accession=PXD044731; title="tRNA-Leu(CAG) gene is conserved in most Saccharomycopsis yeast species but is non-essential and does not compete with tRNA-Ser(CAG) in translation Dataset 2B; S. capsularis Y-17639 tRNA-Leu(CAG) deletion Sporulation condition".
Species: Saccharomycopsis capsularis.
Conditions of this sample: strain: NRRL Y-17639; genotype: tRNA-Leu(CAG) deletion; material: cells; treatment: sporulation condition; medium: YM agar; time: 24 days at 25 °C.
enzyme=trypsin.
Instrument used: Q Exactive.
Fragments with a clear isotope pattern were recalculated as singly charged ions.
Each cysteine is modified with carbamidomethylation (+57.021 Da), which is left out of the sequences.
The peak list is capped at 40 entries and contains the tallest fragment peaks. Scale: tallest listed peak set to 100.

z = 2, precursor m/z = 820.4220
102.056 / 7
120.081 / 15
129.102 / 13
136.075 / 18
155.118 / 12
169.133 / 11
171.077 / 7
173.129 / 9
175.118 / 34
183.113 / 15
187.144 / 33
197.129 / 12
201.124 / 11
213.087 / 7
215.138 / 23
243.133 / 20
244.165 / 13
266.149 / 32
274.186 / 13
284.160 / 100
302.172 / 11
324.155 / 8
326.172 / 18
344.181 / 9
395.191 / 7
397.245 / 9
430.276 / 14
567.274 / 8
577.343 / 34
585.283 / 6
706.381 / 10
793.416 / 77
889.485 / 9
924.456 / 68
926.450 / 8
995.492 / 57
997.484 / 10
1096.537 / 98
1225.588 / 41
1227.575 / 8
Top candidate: LSTLETAMSEFGVVR
Estimated probability: 99%
Mods: none
Elemental formula: C71H118N18O24S
Monoisotopic mass: 1638.8287 Da
Mass error: +0.5 ppm
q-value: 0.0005
Protein: Lon protease homolog, mitochondrial (PIM1, A0AAV5QSQ4)
Protein positions: 577-591
Precursor neutral mass: 1638.829 Da
Order taken from the database: L1-S2, G12-V13
Marked peaks:
  102.06 imm E
  120.08 imm F
  173.13 a2
  175.12 y1
  183.11 b2-H2O
  187.14 internal-TL-CO
  197.13 internal-TL-H2O
  201.12 b2
  215.14 internal-TL
  243.13 internal-LE
  274.19 y2
  284.16 b3-H2O
  302.17 b3
  326.17 internal-TLE-H2O
  344.18 internal-TLE
  397.25 b4-H2O
  430.28 y4
  577.34 y5
  706.38 y6
  793.42 y7
  924.46 y8
  995.49 y9
  1096.54 y10
  1225.59 y11